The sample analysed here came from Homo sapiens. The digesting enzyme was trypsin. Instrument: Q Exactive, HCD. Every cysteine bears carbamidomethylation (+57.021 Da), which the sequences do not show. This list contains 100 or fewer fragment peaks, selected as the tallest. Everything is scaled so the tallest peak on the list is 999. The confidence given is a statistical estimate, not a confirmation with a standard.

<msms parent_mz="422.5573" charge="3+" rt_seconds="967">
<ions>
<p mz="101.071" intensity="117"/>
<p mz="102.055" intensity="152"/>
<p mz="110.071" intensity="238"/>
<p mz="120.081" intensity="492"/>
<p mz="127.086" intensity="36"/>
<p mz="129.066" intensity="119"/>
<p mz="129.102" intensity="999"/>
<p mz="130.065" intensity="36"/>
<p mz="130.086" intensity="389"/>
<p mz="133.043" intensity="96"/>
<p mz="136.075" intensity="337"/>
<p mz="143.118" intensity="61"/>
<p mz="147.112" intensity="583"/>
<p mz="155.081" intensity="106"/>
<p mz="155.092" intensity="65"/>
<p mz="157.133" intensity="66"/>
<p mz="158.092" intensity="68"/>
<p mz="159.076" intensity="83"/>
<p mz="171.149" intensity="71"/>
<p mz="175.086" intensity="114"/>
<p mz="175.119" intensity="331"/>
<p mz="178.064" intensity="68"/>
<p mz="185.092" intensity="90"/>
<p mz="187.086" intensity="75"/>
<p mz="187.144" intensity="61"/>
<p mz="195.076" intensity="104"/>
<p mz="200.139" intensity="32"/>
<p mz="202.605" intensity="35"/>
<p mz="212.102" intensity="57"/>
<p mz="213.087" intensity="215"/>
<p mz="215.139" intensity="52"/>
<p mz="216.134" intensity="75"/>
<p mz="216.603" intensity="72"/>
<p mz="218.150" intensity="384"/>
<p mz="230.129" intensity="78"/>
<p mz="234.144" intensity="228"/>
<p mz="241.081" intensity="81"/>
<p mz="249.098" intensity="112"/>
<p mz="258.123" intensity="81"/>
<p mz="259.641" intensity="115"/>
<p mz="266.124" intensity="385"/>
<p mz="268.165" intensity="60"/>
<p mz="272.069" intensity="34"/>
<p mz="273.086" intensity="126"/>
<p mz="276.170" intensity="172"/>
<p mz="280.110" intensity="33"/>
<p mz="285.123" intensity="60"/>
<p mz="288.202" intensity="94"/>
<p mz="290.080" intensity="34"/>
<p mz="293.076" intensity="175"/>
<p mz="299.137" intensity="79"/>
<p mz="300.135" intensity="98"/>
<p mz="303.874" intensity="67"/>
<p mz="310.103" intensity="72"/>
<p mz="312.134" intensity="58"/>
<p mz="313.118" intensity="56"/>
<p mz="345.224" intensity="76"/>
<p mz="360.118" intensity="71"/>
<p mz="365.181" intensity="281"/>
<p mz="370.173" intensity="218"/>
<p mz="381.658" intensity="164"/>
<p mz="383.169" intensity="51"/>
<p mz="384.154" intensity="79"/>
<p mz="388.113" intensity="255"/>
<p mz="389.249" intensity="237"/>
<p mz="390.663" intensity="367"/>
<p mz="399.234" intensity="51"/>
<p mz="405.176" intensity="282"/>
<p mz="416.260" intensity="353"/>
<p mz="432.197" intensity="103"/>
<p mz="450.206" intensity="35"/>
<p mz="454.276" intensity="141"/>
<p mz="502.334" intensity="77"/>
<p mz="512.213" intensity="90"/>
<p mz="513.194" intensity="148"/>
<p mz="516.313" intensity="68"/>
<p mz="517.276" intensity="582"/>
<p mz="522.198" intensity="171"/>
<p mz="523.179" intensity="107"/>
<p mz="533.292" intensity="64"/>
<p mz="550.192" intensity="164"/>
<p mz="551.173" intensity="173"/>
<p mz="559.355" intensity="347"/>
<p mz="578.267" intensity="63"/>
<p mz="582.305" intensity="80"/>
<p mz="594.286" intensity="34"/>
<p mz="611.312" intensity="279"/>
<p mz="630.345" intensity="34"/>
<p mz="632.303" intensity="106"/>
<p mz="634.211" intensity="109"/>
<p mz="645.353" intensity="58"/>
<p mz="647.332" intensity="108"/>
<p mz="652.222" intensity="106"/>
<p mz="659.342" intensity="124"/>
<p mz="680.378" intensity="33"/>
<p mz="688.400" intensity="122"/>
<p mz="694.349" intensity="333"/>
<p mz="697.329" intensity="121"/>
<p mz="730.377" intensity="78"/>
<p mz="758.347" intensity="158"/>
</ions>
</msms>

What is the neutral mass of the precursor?
Result 1264.650 Da; calc: (m/z − 1.00728) × 3.

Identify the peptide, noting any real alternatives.
#1 HQPSQEGLTLR 99%

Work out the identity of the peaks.
mz,ion
266.124,b2+
559.355,y5+
175.119,y1+
110.071,imm(H)
389.249,y3+
102.055,imm(E)
688.400,y6+
101.071,imm(Q)
249.098,b2-NH3+
432.197,b4-H2O+
288.202,y2+
502.334,y4+
216.603,b4-H2O++
158.092,y1-NH3+
578.267,b5+
450.206,b4+

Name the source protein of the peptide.
Obscurin (OBSCN, Q5VST9), residues 2961 to 2971.

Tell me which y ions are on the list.
y1, y2, y3, y4, y5 and y6.